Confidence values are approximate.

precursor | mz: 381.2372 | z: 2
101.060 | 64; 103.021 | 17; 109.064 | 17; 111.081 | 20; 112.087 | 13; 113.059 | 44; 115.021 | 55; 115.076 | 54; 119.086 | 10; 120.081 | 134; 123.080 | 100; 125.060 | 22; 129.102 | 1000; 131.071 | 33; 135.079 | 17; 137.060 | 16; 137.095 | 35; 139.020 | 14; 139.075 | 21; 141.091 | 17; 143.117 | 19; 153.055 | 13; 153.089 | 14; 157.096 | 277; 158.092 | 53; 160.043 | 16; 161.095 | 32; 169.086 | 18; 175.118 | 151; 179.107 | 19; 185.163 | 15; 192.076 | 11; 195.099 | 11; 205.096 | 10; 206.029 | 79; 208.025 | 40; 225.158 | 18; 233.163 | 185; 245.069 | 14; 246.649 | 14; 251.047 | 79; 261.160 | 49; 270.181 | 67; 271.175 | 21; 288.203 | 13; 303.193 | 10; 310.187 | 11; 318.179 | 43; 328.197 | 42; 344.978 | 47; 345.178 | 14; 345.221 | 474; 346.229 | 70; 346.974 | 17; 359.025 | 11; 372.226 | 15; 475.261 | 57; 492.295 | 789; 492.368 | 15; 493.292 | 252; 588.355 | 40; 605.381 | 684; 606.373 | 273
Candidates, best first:
- GVLFGLR 0.95
PTMs: none
Precursor error: +0.4 ppm
Intensity explained: 71%
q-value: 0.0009
Neutral mass: 760.460 Da
Order not fixed by the main ion series: G1-V2
What each peak is: 112.087 -> imm. R-NH3; 120.081 -> imm. F; 129.102 -> a2; 157.096 -> b2; 158.092 -> y1-NH3; 175.118 -> y1; 205.096 -> internal FG; 233.163 -> internal LF-CO; 246.649 -> y4++; 261.160 -> internal LF; 270.181 -> b3; 271.175 -> y2-NH3; 288.203 -> y2; 303.193 -> y5++; 318.179 -> internal LFG; 328.197 -> y3-NH3; 345.221 -> y3; 372.226 -> parent-H2O++; 475.261 -> y4-NH3; 492.295 -> y4; 588.355 -> y5-NH3; 605.381 -> y5

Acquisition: Organism: Bacillus subtilis. Sample conditions: strain: NCIB3610. Protease: trypsin. Analysis was carried out on Q Exactive.